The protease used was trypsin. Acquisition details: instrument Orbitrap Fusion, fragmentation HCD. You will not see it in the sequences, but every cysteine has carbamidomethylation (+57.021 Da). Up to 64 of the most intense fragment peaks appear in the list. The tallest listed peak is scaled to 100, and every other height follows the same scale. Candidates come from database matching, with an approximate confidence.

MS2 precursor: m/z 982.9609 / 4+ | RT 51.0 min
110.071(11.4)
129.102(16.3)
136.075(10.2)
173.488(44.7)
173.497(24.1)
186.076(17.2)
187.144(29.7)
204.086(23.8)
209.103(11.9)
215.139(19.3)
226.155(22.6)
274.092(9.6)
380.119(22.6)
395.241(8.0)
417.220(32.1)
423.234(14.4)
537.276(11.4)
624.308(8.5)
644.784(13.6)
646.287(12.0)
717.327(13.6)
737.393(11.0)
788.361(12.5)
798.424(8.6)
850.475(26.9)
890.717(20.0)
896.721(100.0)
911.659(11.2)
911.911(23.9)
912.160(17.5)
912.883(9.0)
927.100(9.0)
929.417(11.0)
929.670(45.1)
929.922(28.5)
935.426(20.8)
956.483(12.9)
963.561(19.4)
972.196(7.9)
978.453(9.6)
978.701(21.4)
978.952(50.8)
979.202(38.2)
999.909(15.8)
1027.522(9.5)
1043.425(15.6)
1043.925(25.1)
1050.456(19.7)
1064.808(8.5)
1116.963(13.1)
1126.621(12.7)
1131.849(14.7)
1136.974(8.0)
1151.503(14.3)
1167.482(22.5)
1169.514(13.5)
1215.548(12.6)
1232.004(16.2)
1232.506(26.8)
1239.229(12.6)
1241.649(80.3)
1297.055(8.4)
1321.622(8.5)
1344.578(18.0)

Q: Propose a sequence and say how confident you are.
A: TIAHNSLLIYDPKETFSSSGYGGSDHTDFAANDGGQR
Estimated probability: 99%

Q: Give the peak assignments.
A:
896.721 → y26^3+
1241.649 → b11
978.952 → prec-NH3^4+ isotope
929.670 → y35^4+ isotope
979.202 → prec-NH3^4+ 2nd isotope
417.220 → y4
187.144 → a2
929.922 → y35^4+ 2nd isotope
850.475 → b8
1232.506 → y24^2+ isotope
1043.925 → y21^2+ isotope
911.911 → y34^4+ isotope
226.155 → int. PK
1167.482 → y23^2+
978.701 → prec-NH3^4+
935.426 → y9
1050.456 → y10
963.561 → b9
215.139 → b2
1344.578 → y26^2+
912.160 → y34^4+ 2nd isotope
1232.004 → y24^2+
999.909 → y20^2+
1043.425 → y21^2+
423.234 → b4
1151.503 → y11
644.784 → y12^2+
717.327 → y7
1116.963 → y22^2+
1126.621 → b10
788.361 → y8
646.287 → y6
209.103 → int. AH
110.071 → immonium H
537.276 → b5
911.659 → y34^4+
929.417 → y35^4+
737.393 → b7
136.075 → immonium Y
978.453 → prec-H2O^4+
912.883 → y18^2+
798.424 → b14^2+
624.308 → b6
1064.808 → y30^3+
395.241 → a4